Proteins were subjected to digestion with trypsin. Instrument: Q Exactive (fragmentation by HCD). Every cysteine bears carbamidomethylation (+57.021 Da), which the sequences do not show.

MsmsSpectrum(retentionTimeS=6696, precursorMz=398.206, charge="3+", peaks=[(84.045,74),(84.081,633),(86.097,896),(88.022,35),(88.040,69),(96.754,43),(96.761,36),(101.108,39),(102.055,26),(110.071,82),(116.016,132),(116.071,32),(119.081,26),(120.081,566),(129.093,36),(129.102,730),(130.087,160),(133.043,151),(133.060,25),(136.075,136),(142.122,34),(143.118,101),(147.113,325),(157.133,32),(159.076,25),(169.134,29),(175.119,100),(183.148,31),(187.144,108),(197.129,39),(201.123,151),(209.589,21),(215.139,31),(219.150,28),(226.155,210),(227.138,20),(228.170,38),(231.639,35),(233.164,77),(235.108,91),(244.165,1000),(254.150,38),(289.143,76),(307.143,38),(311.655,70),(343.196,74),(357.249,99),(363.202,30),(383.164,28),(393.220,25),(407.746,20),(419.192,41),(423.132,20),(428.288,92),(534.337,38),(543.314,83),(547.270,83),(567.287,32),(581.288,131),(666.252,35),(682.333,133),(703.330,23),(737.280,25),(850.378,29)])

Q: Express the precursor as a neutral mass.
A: The neutral mass is 1191.596 Da, from (m/z − 1.00728) × 3.

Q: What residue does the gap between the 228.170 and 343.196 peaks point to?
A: gap=115.026; residue=aspartate (D); residue mass=115.027

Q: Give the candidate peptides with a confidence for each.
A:
- VKDFCDALPK [confident]

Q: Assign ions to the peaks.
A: y1 (147.11); y2 (244.17); y3 (357.25); y4 (428.29); y5 (543.31); y9(2+) (547.27); b2 (228.17); b3 (343.20); b6(2+) (383.16); y1-18 (129.10); y1-17 (130.09); y2-18 (226.16); y2-17 (227.14); int(DFC) (423.13); immonium K-17 (84.08); immonium L/I (86.10); immonium D (88.04); immonium K (101.11); immonium F (120.08); immonium C(cam) (133.04)

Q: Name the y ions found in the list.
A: y1, y2, y3, y4, y5 and y9.